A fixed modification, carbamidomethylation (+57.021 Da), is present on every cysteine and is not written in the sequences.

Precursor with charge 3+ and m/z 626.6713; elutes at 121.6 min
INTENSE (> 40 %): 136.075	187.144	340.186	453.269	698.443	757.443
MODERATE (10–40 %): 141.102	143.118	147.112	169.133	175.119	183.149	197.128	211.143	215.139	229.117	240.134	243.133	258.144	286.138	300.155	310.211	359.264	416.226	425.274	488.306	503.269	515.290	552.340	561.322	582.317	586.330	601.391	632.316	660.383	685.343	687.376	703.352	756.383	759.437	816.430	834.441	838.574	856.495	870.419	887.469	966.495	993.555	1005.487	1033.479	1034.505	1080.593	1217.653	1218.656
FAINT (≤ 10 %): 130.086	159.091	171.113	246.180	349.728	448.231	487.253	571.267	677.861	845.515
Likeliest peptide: IWTHFANYFPLEIVK - 0.98
Mods: none
Elemental formula: C94H132N20O21
Theoretical neutral mass: 1876.9876 Da
Cleavages seen: 10 of 14
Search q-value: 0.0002
Protein: Acyltransferase (MEDL_33992, A0A8S3SR36)
Order not shown by the fragments: I1-F5
Fragment ions:
698.443	y6
340.186	PLE internal
136.075	imm(Y)
453.269	PLEI internal
870.419	b7
1033.479	b8
685.343	b5
488.306	y4
601.391	y5
359.264	y3
552.340	PLEIV internal
147.112	y1
1005.487	a8
756.383	b6
159.091	imm(W)
845.515	y7
349.728	y6^2+
246.180	y2
487.253	FPLE internal
130.086	y1-17

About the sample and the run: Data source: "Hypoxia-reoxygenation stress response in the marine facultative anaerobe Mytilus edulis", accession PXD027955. Organism of origin: Mytilus edulis. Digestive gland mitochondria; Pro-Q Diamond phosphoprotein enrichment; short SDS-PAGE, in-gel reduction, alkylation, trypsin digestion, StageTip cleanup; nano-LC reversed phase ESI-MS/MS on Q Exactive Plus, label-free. The protease used was trypsin.